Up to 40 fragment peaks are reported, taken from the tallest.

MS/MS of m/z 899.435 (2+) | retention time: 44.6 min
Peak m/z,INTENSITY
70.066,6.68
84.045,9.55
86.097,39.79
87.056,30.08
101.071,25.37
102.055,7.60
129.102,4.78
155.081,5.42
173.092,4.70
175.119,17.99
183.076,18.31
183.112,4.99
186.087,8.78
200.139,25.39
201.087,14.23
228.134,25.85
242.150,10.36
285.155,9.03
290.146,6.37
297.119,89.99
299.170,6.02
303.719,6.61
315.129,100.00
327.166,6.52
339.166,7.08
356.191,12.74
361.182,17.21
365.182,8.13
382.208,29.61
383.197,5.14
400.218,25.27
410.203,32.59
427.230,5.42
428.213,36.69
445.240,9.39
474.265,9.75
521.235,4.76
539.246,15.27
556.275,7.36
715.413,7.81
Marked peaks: 175.119 y_1 | 290.146 y_2 | 361.182 y_3 | 474.265 y_4 | 715.413 y_6 | 201.087 b_2 | 315.129 b_3 | 428.213 b_4 | 556.275 b_5 | 183.076 b_2-H2O | 297.119 b_3-H2O | 410.203 b_4-H2O | 539.246 b_5-NH3 | 102.055 a_1 | 173.092 a_2 | 400.218 a_4 | 155.081 int(PG) | 186.087 int(AN) | 200.139 int(NL-CO) | 228.134 int(NL) | 242.150 int(LQ) | 299.170 int(ANL) | 356.191 int(NLQ) | 427.230 int(ANLQ) | 70.066 Imm-P | 84.045 Imm-E-H2O | 86.097 Imm-L/I | 87.056 Imm-N | 101.071 Imm-Q
ID: EANLQPGEEDQLLADR
ID confidence: 0.99
Alternative assignments: none close
Mods: none | Backbone bonds with an ion: 9 of 15 | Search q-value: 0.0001 | Stretches of unproven order: E1-A2, P6-D10, Q11-L12

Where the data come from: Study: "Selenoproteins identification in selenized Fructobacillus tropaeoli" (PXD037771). Sampled organism(s): Fructobacillus tropaeoli. Recorded for this sample: strain: CRL 2034; material: cell-free extract; medium: MRSf; time: 24 h growth; extract: size-exclusion chromatography selenium peak fraction, trypsin digest. Protein digestion was performed with trypsin. Run on Q Exactive HF, fragmented with HCD.